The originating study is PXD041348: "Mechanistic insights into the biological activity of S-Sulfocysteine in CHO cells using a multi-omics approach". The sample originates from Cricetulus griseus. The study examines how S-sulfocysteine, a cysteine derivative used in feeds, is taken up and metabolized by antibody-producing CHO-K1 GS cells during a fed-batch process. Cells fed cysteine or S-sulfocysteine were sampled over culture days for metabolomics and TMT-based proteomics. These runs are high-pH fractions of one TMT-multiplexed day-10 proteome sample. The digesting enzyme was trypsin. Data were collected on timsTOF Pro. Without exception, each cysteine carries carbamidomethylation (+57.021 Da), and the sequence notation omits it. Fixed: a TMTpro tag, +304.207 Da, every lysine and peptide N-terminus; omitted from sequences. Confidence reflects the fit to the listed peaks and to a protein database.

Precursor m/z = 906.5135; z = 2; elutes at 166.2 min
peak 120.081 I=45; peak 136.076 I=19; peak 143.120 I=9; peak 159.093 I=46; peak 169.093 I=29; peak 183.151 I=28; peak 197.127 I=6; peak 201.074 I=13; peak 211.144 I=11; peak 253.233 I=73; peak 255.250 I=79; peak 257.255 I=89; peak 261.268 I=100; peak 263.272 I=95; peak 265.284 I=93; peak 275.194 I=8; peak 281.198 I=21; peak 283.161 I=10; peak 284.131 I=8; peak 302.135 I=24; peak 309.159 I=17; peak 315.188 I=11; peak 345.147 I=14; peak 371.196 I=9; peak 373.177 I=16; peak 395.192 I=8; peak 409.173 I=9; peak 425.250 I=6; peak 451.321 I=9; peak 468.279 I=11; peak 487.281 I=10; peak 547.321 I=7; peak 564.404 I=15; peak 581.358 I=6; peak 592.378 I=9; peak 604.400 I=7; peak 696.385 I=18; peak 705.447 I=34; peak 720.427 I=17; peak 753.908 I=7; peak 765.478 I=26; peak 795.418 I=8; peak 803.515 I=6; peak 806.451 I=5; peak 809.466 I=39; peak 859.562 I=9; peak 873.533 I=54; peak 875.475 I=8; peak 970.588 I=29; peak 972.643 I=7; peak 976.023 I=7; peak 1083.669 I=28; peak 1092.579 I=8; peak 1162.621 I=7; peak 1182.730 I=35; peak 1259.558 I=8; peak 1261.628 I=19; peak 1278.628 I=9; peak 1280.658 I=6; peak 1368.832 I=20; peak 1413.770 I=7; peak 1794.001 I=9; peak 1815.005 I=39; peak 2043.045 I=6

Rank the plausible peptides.
VSLTPAPLVWAAPGE, 99%

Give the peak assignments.
159.093 (Imm-W), 302.135 (y3), 373.177 (y4), 604.400 (b3), 705.447 (b4), 873.533 (b6), 970.588 (b7), 1083.669 (b8), 1182.730 (b9), 1368.832 (b10)

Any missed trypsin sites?
None present.

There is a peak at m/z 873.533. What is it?
Identity of m/z 873.533: b6 - the first 6 residues (VSLTPA), charge 1+.

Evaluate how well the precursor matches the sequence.
With a calculated m/z of 906.5150, the error comes to -1.6 ppm.